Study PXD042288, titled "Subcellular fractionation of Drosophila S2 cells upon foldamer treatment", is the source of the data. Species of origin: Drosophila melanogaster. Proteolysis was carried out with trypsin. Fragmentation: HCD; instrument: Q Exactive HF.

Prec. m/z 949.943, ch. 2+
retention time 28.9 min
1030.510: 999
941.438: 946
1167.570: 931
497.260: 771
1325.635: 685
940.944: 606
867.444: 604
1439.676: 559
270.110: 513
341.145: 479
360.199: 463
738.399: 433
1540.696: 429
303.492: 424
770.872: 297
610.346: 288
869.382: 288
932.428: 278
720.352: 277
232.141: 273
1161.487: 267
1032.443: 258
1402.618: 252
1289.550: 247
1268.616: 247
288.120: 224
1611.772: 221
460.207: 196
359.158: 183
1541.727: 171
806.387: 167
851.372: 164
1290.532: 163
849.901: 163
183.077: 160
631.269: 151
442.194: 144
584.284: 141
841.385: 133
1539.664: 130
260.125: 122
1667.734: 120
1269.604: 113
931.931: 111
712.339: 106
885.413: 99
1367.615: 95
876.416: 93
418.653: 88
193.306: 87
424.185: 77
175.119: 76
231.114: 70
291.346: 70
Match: [Acetyl]-SASATNGTHYEQLHQGR [confident, 99%]
PTMs: acetylation on the N-terminus | Elemental formula: C78H119N27O29 | Explained intensity: 88% | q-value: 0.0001 | Order not shown by the fragments: none
Fragment matches:
1030.510 y8
941.438 precursor-NH3^2+
1167.570 y9
497.260 y4
1325.635 y11
940.944 precursor-H2O^2+
867.444 y7
1439.676 y12
270.110 b3-H2O
341.145 b4-H2O
360.199 y3
738.399 y6
1540.696 y13
770.872 y13^2+
610.346 y5
869.382 b9
720.352 y12^2+
232.141 y2
1161.487 b11
1032.443 b10
1402.618 b13
1289.550 b12
1268.616 y10
288.120 b3
1611.772 y14
460.207 b5
359.158 b4
806.387 y14^2+
851.372 b9-H2O
849.901 y15^2+
183.077 b2-H2O
631.269 b7
442.194 b5-H2O
584.284 y9^2+
841.385 y15-NH3^2+
1539.664 b14
260.125 a3
1667.734 b15
885.413 y16^2+
876.416 y16-H2O^2+
175.119 y1